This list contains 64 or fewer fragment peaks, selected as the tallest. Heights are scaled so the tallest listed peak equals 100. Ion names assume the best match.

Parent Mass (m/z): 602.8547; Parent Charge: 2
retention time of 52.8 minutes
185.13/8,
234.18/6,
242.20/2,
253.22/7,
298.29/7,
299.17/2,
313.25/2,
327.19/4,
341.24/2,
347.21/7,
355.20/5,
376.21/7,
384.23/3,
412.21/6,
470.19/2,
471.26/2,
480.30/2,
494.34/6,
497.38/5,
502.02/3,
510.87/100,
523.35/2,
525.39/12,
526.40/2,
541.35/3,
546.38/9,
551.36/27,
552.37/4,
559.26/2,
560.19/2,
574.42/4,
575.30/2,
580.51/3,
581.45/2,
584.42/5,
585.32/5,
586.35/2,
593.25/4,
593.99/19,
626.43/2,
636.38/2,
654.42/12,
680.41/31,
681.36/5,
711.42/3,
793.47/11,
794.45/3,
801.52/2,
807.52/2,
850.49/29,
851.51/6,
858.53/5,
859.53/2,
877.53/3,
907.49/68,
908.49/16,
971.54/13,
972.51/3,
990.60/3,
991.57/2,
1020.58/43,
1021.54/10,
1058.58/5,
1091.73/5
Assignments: 234.18 y2 +SK | 347.21 y3 +L | 494.34 y4 +F | 551.36 y5 +G | 680.41 y6 +E | 793.47 y7 +L | 850.49 y8 +G | 907.49 y9 +G | 1020.58 y10 +I | 510.87 y10^2 | 185.13 b2 +AL | 298.29 b3 +I | 355.20 b4 +G | 412.21 b5 +G | 525.39 b6 +L | 654.42 b7 +E | 711.42 b8 +G | 858.53 b9 +F | 971.54 b10 +L | 1058.58 b11 +S | 636.38 b7-18 | 327.19 a4 | 384.23 a5 | 497.38 a6 | 626.43 a7 | 593.99 precursor-18^2 | 526.40 b6 M+1 | 552.37 y5 M+1 | 681.36 y6 M+1 | 794.45 y7 M+1 | 851.51 y8 M+1 | 859.53 b9 M+1 | 908.49 y9 M+1 | 972.51 b10 M+1 | 1021.54 y10 M+1
ID: ALIGGLEGFLSK
Chance of being right: 0.99
Molecular formula: C56H93N13O16; Monoisotopic mass: 1203.6863 Da; Mass error: +7.1 ppm; Intensity explained: 84%; Cleavages seen: 10 of 11; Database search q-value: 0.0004; Observed mass: 1203.695 Da; Cleavage: one end was not made by the enzyme; Order not shown by the fragments: A1-L2

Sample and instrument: Experimental condition: run type: standard; material: synthetic tryptic peptide pool. MS instrument: Orbitrap Fusion ETD | fragmentation: CID. The fragment scans are low resolution (about ±0.5 m/z). Sample: chemically synthesised peptides.